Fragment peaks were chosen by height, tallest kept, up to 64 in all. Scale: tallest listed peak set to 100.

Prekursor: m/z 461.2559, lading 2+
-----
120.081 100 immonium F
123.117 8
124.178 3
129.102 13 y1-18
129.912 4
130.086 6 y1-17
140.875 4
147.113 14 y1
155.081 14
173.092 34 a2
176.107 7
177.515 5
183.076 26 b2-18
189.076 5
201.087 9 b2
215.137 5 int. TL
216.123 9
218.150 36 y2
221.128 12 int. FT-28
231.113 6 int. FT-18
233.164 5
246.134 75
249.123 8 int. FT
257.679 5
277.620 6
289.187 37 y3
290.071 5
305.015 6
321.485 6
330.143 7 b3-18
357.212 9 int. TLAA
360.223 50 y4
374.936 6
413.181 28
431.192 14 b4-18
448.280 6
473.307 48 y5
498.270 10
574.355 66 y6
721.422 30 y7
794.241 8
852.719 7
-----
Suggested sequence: EAFTLAAAK
Probability: 99%
Elemental formula: C42H68N10O13
Monoisotopic mass: 920.4967 Da
Precursor mass error: +0.6 ppm
Bonds covered: 7 of 8
From protein: Large ribosomal subunit protein uL16 (rplP, A0A2K8UDJ2)
Protein positions: 116-124
Taxon: Candidatus Thiodictyon
Observed mass: 920.497 Da
Order not fixed by the main ion series: E1-A2

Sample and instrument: This one is from Candidatus Thiodictyon syntrophicum str. Cad16. Recorded for this sample: strain: Cad16T; genome: GCA_002813775.1; material: cells from in situ dialysis bag culture; medium: autotrophic Pfennig's medium II; setting: Lake Cadagno chemocline, in situ. Proteolysis was carried out with trypsin. For these measurements the instrument was Q Exactive and fragmentation was done by HCD.